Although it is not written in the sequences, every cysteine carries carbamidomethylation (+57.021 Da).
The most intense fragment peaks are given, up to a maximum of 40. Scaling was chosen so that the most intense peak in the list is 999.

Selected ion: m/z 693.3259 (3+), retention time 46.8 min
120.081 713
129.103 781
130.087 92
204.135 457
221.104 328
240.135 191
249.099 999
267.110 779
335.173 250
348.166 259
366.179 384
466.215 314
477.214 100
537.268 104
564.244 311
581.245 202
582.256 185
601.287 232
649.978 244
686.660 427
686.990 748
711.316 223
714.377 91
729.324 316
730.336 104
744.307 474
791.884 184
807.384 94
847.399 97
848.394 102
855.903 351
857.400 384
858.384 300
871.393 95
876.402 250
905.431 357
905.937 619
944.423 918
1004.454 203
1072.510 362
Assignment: KEEM[Oxidation]LDIMKSIYDMMGK [leaning]; alternatively KEEMLDIM[Oxidation]KSIYDMMGK [doubtful]
Localization is not certain.
Protein match: A-type potassium channel modulatory protein KCNIP2 (KCNIP2, Q9NS61); Taxon: Homo sapiens
Peak labels (top candidate):
120.081 713 none
129.103 781 y1-H2O
130.087 92 y1-NH3
204.135 457 y2
221.104 328 none
240.135 191 b2-H2O
249.099 999 none
267.110 779 none
335.173 250 y3
348.166 259 none
366.179 384 none
466.215 314 y4
477.214 100 none
537.268 104 none
564.244 311 none
581.245 202 y5
582.256 185 none
601.287 232 none
649.978 244 none
686.660 427 none
686.990 748 none
711.316 223 none
714.377 91 none
729.324 316 none
730.336 104 none
744.307 474 y6
791.884 184 none
807.384 94 none
847.399 97 none
848.394 102 none
855.903 351 none
857.400 384 y7
858.384 300 b7-NH3
871.393 95 none
876.402 250 none
905.431 357 none
905.937 619 none
944.423 918 y8
1004.454 203 none
1072.510 362 y9

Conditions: Taxon: Homo sapiens. The peptide ions were fragmented by HCD.